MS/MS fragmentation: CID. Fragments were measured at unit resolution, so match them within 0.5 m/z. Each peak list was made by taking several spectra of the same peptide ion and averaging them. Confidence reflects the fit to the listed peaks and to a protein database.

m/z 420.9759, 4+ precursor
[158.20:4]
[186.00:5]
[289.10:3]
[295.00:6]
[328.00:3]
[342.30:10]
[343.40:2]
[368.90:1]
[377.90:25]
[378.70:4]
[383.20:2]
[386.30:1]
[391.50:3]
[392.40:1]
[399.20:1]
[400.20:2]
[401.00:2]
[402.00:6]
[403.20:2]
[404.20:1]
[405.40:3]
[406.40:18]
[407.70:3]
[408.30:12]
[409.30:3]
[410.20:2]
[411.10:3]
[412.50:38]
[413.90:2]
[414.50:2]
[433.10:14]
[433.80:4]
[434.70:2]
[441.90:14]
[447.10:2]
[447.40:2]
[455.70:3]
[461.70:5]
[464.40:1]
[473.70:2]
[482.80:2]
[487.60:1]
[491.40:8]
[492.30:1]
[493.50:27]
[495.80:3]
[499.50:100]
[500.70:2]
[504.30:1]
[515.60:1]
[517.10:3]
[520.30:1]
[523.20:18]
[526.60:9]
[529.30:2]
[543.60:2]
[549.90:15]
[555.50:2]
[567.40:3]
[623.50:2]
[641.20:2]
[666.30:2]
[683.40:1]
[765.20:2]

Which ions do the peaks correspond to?
289.10 [y(3) +AAK], 342.30 [y(7)(2+)], 377.90 [y(8)(2+) +A], 441.90 [y(9)(2+) +Q], 623.50 [y(12)(2+) +TYV], 523.20 [y(15)(3+) +AIH], 186.00 [b(2) +NA], 493.50 [y(14)-H2O(3+)], 408.30 [a(4)], 433.10 [y(9)-H2O(2+) or y(9)-NH3(2+)], 499.50 [y(14)(3+) or b(9)(2+)]

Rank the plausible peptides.
NAIHTYVQAGSHIAAK
How sure: very high, 99%
Other contenders: none found

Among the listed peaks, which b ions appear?
b2.